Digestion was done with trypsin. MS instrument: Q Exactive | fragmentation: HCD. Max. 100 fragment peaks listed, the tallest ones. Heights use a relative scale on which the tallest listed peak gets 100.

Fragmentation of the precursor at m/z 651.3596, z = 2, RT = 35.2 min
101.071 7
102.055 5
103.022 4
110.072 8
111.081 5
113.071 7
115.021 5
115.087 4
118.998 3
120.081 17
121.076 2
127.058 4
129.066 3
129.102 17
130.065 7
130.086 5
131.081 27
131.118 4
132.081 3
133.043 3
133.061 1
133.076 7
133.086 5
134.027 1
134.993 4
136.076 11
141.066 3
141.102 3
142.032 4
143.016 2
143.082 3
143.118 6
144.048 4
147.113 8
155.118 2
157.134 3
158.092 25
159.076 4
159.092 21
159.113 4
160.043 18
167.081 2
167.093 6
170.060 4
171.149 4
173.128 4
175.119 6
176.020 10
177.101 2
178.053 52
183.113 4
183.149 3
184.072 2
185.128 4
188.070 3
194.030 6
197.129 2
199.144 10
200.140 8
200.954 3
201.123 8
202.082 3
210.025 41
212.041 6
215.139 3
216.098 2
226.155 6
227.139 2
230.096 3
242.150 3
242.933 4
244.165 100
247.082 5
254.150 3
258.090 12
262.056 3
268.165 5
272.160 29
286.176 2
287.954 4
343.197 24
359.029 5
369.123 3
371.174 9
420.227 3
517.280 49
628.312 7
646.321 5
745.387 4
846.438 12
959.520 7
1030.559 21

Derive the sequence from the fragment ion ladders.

Converting the precursor at m/z 651.3596 (2+) to neutral mass gives 1300.705 Da.

The y-ion series, read from the C-terminus, with a start of 19.018 (water plus a proton):
y1 147.113: +128.095 = K
y3 420.227: +273.114 = a gap consistent with C(+57.02) + L/I, or S + W
y4 517.280: +97.053 = P
y5 646.321: +129.041 = E
y6 745.387: +99.066 = V
y7 846.438: +101.051 = T
y8 959.520: +113.082 = L/I
y9 1030.559: +71.039 = A
The last y ion falls 271.15 short of MH+, which corresponds to an unassigned stretch

From a start of one proton (1.007), the b ions read from the N-terminal end:
b1 159.076: +158.069 = T with the terminal +57.02
b2 272.160: +113.084 = L/I
b3 343.197: +71.037 = A

That gives (cam)-TLALTVEP<273.114>K; these steps do not settle the rest. Any L could be I.

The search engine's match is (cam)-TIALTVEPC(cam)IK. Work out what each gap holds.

273.114 Da is C(cam)I, whose residues add up to 273.115.
The whole peptide comes to 1300.706 Da, against 1300.705 measured.

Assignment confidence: 0.85
Annotated peaks:
ion	m/z
y1	147.113
y3	420.227
y4	517.280
y5	646.321
y6	745.387
y7	846.438
y8	959.520
y9	1030.559
b1	159.076
b2	272.160
b3	343.197
y1-18	129.102
y1-17	130.086
y5-18	628.312
b2-18	254.150
a1	131.081
a2	244.165
internal ALT-18	268.165
internal ALT	286.176
internal PC(cam)I	371.174
E immonium	102.055
C(cam) immonium	133.043